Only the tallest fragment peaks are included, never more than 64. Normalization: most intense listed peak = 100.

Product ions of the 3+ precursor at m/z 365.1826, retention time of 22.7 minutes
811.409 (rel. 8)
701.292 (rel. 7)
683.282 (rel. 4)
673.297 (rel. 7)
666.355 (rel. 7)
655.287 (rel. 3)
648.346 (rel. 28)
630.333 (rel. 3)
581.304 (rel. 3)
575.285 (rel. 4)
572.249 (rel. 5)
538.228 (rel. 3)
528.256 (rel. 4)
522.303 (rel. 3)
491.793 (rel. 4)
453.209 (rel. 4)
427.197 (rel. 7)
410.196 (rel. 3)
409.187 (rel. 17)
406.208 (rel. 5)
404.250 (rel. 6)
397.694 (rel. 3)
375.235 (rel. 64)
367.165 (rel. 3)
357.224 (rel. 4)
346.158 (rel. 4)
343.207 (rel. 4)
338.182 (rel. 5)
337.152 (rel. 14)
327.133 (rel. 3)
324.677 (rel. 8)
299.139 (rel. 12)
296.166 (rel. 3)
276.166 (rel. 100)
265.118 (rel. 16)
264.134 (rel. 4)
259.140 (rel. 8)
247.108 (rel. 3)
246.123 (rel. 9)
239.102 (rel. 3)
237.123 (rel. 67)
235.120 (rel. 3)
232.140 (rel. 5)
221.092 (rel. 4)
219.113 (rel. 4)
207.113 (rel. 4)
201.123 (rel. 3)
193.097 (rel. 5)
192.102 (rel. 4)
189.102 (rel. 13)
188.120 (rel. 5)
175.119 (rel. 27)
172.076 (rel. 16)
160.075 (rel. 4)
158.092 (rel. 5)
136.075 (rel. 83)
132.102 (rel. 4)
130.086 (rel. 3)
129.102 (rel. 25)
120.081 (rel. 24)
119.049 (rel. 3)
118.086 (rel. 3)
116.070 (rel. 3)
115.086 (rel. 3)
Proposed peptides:
- TYYGSFVTR	0.99
Mods: none
Chemical formula: C51H72N12O15
Matched intensity: 70%
From protein: Eukaryotic translation initiation factor 3 subunit H (EIF3H, O15372)
Position in protein: 123-131
Taxon: Homo sapiens
Residues the ladder does not order: T1-Y2, G4-S5
Identified fragments:
- Imm-F, 120.08
- Imm-Y, 136.08
- y1-NH3+, 158.09
- y1+, 175.12
- y3++, 188.12
- int(YG-CO), 193.10
- int(VT), 201.12
- int(YG), 221.09
- a2+, 237.12
- b2-H2O+, 247.11
- y2-NH3+, 259.14
- b2+, 265.12
- y2+, 276.17
- y5-H2O++, 296.17
- int(YY-CO), 299.14
- y6-H2O++, 324.68
- int(YY), 327.13
- y3-H2O+, 357.22
- y3+, 375.24
- y7-H2O++, 406.21
- y4+, 522.30
- y6-H2O+, 648.35
- y6+, 666.36
- b6-H2O+, 701.29
- y7-H2O+, 811.41

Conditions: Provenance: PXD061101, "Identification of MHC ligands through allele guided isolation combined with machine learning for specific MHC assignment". This sample is of Homo sapiens origin. Conditions of this sample: strain: LP-1; material: cell line MHC class I immunopeptides; extract: 20% acetonitrile C18 elution. No protease was added before measurement. Spectra were recorded on Q Exactive using HCD fragmentation.